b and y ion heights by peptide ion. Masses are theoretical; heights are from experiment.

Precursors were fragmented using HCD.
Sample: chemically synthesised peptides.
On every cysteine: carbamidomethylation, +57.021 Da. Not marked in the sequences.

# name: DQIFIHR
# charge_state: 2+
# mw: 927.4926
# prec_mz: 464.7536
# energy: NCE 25
m/z;Height;label
175.119;0.14;y1
244.093;1.00;b2
286.669;0.02;y4++
312.178;0.19;y2
343.211;0.13;y5++
357.177;0.23;b3
407.240;0.08;y6++
425.262;0.30;y3
504.245;0.08;b4
572.330;1.00;y4
617.329;0.02;b5
685.414;0.73;y5
754.388;0.03;b6

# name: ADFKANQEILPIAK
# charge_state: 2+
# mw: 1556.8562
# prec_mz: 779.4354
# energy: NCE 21
m/z;Height;label
428.287;0.33;y4
686.403;1.00;y12++
1096.636;0.17;y10
1130.584;0.17;b10

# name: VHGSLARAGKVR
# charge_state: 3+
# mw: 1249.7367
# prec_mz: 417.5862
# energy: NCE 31
m/z;Height;label
175.119;0.04;y1
237.135;0.16;b2
435.785;0.01;y8++
479.301;0.06;y9++
507.812;1.00;y10++
530.341;0.02;y5
576.341;0.12;y11++

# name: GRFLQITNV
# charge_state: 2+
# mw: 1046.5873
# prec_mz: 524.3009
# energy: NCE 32
m/z;Height;label
118.086;0.11;y1
214.130;0.03;b2
232.129;0.34;y2
301.674;0.17;b5++
333.177;0.10;y3
358.216;0.04;b6++
361.198;0.04;b3
408.740;0.15;b7++
465.761;0.03;b8++
474.282;0.24;b4
602.341;1.00;b5
715.425;0.44;b6
816.473;0.34;b7
930.516;0.19;b8

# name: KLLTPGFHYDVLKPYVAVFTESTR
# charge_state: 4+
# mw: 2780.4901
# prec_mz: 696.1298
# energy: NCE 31
m/z;Height;label
175.119;0.11;y1
242.186;0.18;b2
276.167;0.02;y2
297.148;0.01;y5++
355.270;0.06;b3
363.199;0.15;y3
370.682;0.02;y6++
447.763;0.14;b8++
456.318;0.08;b4
492.241;0.22;y4
529.295;0.07;b9++
537.303;0.02;y14+++
586.809;0.18;b10++
591.663;0.06;b15+++
593.289;0.58;y5
624.685;0.05;b16+++
635.327;0.11;y11++
636.343;0.19;b11++
648.365;0.11;b17+++
692.885;0.12;b12++
699.375;0.08;y12++
730.410;0.02;b19+++
740.357;1.00;y6
755.917;0.03;y13++
756.932;0.06;b13++
757.461;0.14;b7
776.067;0.23;y20+++
805.451;0.05;y14++
809.750;0.07;y21+++
839.426;0.45;y7
847.444;0.05;y22+++
862.965;0.06;y15++
885.139;0.02;y23+++
894.520;0.06;b8
910.463;0.67;y8
936.525;0.03;b16++
944.496;0.06;y16++
972.043;0.09;b17++
1009.531;0.20;y9
1013.026;0.02;y17++
1021.577;0.03;b18++
1163.597;0.09;y20++
1172.610;0.09;b10
1214.121;0.02;y21++
1269.647;0.31;y11
1270.663;0.19;y22++
1271.678;0.11;b11
1384.762;0.08;b12
1397.742;0.02;y12

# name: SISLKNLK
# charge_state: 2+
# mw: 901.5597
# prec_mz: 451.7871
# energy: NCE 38
m/z;Height;label
147.113;0.92;y1
201.123;0.62;b2
260.197;0.29;y2
288.155;0.21;b3
351.729;0.19;y6++
374.240;0.75;y3
378.734;0.04;b7++
502.335;0.56;y4
615.419;0.16;y5
643.377;0.05;b6
702.451;1.00;y6